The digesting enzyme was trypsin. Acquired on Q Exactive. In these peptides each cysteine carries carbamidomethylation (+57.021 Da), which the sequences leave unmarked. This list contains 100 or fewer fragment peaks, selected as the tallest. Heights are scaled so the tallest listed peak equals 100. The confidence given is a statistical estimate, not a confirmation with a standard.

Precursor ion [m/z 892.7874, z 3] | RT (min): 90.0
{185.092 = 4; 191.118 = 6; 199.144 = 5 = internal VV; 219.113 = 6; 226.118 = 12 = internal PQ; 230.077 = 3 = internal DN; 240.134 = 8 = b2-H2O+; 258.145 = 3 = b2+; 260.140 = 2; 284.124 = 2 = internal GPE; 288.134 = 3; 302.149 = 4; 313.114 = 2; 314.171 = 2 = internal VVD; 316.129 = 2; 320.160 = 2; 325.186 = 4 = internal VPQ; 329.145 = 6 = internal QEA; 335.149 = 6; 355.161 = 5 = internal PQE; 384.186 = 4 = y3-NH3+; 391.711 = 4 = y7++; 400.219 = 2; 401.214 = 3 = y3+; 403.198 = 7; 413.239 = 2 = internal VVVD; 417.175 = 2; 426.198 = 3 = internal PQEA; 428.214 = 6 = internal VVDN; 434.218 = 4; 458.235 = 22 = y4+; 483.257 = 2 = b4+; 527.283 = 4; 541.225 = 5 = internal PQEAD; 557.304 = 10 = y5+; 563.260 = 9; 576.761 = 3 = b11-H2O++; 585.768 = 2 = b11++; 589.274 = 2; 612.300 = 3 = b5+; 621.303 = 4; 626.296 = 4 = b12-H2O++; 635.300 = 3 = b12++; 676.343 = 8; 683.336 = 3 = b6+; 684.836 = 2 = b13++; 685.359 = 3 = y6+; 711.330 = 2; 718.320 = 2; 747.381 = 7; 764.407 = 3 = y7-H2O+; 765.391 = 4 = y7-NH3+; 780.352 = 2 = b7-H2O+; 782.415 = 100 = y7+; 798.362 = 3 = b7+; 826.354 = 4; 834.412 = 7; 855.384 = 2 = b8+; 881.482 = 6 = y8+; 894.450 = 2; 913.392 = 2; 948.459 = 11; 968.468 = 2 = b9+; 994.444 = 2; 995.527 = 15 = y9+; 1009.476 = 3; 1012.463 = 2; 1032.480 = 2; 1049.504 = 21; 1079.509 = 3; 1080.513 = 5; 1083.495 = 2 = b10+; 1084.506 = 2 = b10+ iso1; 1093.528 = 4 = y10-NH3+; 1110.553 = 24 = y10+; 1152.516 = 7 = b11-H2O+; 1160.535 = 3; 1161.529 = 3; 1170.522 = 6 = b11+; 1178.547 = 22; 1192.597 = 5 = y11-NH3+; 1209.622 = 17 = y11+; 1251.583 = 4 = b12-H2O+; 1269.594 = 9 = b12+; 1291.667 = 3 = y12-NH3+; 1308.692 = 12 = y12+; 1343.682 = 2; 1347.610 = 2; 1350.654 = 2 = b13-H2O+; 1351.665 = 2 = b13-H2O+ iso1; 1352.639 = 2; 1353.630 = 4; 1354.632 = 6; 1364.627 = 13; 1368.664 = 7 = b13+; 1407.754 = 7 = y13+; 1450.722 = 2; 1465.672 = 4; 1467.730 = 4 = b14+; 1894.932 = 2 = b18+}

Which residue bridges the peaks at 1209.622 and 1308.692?
Delta = 99.070; match: valine (V) (residue mass 99.068).

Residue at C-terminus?
R = arginine.

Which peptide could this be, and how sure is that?
EKPQEADGIDSVVVVDNVPQVGPER (confidence 99%)

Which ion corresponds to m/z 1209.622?
The ion y11+ accounts for m/z 1209.622: the last 11 residues (VDNVPQVGPER), charge 1+.